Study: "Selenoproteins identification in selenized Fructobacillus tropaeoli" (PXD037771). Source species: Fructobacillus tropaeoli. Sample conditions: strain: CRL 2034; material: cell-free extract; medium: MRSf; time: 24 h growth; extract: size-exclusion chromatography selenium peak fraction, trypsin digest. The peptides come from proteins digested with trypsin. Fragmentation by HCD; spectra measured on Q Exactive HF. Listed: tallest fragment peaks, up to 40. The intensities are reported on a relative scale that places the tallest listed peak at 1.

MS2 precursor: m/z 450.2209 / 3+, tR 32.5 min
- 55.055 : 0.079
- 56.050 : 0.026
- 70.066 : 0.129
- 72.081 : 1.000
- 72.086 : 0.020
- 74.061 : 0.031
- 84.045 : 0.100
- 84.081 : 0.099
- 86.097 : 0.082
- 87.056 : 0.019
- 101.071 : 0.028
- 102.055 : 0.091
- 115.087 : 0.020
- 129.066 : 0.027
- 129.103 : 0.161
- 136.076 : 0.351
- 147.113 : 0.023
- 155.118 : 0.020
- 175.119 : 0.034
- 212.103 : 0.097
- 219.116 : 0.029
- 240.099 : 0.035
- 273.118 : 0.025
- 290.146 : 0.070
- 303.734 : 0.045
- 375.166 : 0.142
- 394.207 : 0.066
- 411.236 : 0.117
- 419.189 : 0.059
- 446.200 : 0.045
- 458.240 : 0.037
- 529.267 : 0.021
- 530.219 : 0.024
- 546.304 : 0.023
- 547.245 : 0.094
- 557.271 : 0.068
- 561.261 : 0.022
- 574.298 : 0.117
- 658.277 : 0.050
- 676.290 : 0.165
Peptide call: KAPNYVEQERD
Estimated confidence: 99%
Close rivals: none
Monoisotopic mass: 1347.6419 Da | Precursor error: -0.8 ppm | Residues the ladder does not order: K1-N4, R10-D11
Annotation:
- 55.055 : 0.079 (n/a)
- 56.050 : 0.026 (n/a)
- 70.066 : 0.129 (imm. P)
- 72.081 : 1.000 (imm. V)
- 72.086 : 0.020 (n/a)
- 74.061 : 0.031 (n/a)
- 84.045 : 0.100 (imm. E-H2O)
- 84.081 : 0.099 (imm. K-NH3)
- 86.097 : 0.082 (n/a)
- 87.056 : 0.019 (imm. N)
- 101.071 : 0.028 (imm. Q)
- 102.055 : 0.091 (imm. E)
- 115.087 : 0.020 (n/a)
- 129.066 : 0.027 (n/a)
- 129.103 : 0.161 (n/a)
- 136.076 : 0.351 (imm. Y)
- 147.113 : 0.023 (n/a)
- 155.118 : 0.020 (n/a)
- 175.119 : 0.034 (n/a)
- 212.103 : 0.097 (int PN)
- 219.116 : 0.029 (n/a)
- 240.099 : 0.035 (n/a)
- 273.118 : 0.025 (y2-NH3)
- 290.146 : 0.070 (y2)
- 303.734 : 0.045 (n/a)
- 375.166 : 0.142 (int PNY)
- 394.207 : 0.066 (b4-NH3)
- 411.236 : 0.117 (b4)
- 419.189 : 0.059 (y3)
- 446.200 : 0.045 (int APNY)
- 458.240 : 0.037 (n/a)
- 529.267 : 0.021 (n/a)
- 530.219 : 0.024 (y4-NH3)
- 546.304 : 0.023 (a5)
- 547.245 : 0.094 (y4)
- 557.271 : 0.068 (b5-NH3)
- 561.261 : 0.022 (n/a)
- 574.298 : 0.117 (b5)
- 658.277 : 0.050 (y5-H2O)
- 676.290 : 0.165 (y5)